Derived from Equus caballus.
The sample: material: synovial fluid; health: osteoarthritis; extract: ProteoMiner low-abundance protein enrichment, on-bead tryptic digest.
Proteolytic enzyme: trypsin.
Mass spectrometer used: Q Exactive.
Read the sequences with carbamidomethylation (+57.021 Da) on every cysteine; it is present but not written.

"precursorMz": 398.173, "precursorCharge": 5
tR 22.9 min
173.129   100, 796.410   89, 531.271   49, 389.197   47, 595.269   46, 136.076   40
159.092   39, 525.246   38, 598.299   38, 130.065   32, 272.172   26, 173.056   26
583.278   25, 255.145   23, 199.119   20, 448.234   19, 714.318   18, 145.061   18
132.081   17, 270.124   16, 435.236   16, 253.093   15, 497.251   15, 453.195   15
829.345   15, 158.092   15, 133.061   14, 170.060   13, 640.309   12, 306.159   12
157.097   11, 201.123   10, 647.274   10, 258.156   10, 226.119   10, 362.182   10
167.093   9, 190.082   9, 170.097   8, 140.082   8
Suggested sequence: VGDQWDKQHDMGHM[Oxidation]MR, 80%; or VGDQWDKQHDMGHMM[Oxidation]R, 10%
The doubt is over which residue is modified.
Protein's organism: Equus caballus | Neutral mass: 1985.829 Da
Ion assignments (top candidate): 157.097 is b2 | 158.092 is y1-NH3 | 159.092 is immonium W | 306.159 is y2 | 389.197 is y3-CH4SO | 453.195 is y3 | 583.278 is y5-CH4SO | 647.274 is y5 | 714.318 is y6-CH4SO | 829.345 is y7-CH4SO